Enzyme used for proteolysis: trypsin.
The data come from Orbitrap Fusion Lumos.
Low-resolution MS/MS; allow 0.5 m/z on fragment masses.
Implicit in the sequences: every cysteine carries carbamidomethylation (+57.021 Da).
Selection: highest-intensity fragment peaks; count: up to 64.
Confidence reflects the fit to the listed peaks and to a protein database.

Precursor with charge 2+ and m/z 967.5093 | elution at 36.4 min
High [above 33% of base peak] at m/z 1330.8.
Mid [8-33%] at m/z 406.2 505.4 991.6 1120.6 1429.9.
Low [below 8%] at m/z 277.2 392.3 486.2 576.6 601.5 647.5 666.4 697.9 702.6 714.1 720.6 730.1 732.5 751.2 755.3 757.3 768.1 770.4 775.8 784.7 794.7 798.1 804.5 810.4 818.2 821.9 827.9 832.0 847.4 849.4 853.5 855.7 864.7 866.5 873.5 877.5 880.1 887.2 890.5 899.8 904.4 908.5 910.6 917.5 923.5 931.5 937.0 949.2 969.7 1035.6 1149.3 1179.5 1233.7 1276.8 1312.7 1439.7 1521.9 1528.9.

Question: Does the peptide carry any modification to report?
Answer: No modification to report.

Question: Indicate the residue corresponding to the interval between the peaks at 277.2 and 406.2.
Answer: For a gap of 129.0, the match is glutamate (E), with residue mass 129.0.

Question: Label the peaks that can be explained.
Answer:
b_2	277.2
b_3	406.2
b_4	505.4
y_5	601.5
y_8-NH3	873.5
y_8	890.5
y_9	991.6
y_10	1120.6
y_11	1233.7
y_12-H2O	1312.7
y_12	1330.8
y_13	1429.9
y_14	1528.9

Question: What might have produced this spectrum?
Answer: LYEVVPIETSSDDLVVR [99%]

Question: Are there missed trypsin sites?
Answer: No.